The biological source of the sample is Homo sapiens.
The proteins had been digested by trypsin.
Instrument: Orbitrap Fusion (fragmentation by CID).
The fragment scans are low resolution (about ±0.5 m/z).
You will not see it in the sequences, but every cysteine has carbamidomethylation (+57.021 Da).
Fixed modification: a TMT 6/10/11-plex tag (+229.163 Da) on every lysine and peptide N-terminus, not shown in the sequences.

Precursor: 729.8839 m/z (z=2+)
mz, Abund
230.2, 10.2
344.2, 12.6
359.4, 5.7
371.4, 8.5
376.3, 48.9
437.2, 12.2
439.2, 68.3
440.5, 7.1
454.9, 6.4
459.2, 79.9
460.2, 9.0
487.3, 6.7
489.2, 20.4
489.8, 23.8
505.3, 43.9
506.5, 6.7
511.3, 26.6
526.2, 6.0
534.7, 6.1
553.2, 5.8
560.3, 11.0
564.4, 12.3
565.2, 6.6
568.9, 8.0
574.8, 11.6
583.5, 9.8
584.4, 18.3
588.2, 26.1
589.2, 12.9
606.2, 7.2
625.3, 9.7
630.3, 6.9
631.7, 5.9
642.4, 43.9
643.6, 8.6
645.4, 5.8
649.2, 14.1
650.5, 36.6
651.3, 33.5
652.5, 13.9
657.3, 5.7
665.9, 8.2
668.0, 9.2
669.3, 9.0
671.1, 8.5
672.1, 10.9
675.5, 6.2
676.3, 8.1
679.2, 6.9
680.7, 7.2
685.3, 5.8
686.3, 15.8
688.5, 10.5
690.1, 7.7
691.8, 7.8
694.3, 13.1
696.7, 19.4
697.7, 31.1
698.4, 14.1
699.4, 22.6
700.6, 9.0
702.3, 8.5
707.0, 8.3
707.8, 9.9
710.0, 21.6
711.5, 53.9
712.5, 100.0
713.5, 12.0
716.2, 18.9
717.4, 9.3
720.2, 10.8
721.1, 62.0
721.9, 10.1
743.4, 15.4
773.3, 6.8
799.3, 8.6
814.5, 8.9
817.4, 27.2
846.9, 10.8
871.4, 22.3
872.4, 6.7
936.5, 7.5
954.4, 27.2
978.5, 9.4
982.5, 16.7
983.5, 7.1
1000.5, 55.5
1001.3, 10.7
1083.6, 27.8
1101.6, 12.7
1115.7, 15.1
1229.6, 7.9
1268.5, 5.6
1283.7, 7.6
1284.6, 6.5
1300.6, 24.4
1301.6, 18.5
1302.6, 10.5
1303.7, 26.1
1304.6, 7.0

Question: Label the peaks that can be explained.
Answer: {"y1": 376.3, "y2": 505.3, "y3": 642.4, "y4": 743.4, "y5": 814.5, "y6": 871.4, "y7": 1000.5, "y8": 1115.7, "b1": 344.2, "b2": 459.2, "b3": 588.2, "b4": 645.4, "b5": 716.2, "b6": 817.4, "b7": 954.4, "b8": 1083.6, "y1-NH3": 359.4, "y2-H2O": 487.3, "y3-NH3": 625.3, "y7-H2O": 982.5, "b5-H2O": 698.4, "b5-NH3": 699.4, "b6-H2O": 799.3, "b7-H2O": 936.5, "a3": 560.3, "parent-H2O++": 721.1, "b2 isotope": 460.2, "y2 isotope": 506.5, "b3 isotope": 589.2, "y3 isotope": 643.6, "b5 isotope": 717.4, "y6 isotope": 872.4, "y7 isotope": 1001.3}

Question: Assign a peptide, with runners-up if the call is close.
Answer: NDEGATHEK
P(correct): 0.99

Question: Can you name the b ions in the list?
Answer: b1, b2, b3, b4, b5, b6, b7 and b8.